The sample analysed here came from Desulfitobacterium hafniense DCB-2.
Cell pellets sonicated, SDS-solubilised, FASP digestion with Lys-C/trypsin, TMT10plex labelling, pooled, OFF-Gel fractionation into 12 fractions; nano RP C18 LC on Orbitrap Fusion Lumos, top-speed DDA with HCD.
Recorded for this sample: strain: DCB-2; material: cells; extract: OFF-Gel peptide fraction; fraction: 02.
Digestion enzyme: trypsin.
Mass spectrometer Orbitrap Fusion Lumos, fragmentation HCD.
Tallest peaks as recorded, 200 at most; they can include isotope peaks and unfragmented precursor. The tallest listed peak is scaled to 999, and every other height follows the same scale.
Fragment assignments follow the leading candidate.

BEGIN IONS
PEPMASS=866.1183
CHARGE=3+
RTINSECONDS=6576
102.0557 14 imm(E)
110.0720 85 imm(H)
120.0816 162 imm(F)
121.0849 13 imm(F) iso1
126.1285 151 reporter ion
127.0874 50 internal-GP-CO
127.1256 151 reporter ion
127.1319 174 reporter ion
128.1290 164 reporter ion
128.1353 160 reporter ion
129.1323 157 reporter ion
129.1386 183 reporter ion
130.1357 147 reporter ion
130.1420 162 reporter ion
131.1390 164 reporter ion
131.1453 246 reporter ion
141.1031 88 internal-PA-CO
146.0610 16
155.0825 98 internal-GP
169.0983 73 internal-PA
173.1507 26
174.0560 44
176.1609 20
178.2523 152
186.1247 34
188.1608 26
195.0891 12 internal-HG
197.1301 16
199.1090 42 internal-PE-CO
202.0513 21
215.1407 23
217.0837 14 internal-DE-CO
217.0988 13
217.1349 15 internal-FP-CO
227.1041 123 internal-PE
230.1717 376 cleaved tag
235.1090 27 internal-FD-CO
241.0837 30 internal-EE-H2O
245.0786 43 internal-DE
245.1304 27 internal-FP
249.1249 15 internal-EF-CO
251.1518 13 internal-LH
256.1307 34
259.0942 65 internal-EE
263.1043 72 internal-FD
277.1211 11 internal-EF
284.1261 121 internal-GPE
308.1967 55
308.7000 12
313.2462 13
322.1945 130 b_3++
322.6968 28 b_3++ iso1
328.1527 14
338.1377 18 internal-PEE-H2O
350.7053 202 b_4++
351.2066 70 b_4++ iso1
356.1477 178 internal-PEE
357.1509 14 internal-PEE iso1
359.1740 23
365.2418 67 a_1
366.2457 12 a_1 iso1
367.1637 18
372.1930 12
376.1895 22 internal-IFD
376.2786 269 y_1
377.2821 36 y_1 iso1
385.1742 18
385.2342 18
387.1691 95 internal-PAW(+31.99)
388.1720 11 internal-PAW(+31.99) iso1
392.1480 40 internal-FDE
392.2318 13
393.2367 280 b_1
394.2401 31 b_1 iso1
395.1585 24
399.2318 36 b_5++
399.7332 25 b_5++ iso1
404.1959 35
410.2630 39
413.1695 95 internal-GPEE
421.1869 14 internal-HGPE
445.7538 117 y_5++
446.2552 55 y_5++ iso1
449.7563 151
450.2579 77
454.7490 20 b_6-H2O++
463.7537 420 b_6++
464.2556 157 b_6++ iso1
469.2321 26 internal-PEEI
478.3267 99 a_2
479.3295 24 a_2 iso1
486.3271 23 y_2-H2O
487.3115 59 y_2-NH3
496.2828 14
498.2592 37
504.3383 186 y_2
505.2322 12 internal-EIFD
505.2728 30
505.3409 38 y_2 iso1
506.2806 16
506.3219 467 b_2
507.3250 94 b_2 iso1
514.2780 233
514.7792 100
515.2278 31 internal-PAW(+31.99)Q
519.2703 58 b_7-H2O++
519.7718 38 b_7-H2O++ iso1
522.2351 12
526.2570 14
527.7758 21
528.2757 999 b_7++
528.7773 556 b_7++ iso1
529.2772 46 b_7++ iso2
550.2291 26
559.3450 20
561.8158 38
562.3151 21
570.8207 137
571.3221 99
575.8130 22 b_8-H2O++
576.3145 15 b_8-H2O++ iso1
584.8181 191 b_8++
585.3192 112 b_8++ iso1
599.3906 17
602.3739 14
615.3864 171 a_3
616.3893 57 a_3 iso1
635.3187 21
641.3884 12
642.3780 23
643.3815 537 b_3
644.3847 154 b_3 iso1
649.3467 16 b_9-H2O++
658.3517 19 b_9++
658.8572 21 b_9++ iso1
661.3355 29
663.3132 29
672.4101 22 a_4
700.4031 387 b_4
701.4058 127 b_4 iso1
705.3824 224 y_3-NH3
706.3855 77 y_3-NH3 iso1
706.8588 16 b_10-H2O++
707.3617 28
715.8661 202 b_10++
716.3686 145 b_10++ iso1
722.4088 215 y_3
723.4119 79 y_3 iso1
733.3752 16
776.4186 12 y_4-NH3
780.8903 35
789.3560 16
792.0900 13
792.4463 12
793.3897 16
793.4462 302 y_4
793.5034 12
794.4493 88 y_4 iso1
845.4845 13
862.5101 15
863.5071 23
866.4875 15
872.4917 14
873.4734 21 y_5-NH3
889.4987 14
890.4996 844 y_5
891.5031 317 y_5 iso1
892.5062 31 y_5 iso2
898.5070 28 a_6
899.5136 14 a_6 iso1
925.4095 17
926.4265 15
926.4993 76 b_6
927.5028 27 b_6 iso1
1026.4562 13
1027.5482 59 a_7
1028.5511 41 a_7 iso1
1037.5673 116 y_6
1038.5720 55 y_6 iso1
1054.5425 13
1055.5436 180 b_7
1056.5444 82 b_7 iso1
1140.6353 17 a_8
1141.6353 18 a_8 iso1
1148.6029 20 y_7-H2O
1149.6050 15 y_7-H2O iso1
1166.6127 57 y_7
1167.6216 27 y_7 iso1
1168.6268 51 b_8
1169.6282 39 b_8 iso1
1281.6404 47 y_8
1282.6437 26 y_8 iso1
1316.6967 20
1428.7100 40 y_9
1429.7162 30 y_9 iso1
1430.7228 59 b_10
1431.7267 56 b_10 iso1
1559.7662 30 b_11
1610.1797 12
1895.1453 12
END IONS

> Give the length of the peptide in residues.
The peptide has 17 residues.

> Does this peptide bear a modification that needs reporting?
Yes, the peptide is modified: a TMT 6/10/11-plex tag on the N-terminus, dioxidation on W15 and a TMT 6/10/11-plex tag on K17.

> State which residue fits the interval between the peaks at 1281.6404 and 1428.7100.
A gap of 147.0696 fits phenylalanine (F), residue mass 147.0684.

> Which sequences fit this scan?
(+229.16)-YLHGPEEIFDEFPAW(+31.99)QK(+229.16) [90%]

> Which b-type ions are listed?
b1, b2, b3, b4, b5, b6, b7, b8, b9, b10 and b11.

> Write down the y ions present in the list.
y1, y2, y3, y4, y5, y6, y7, y8 and y9.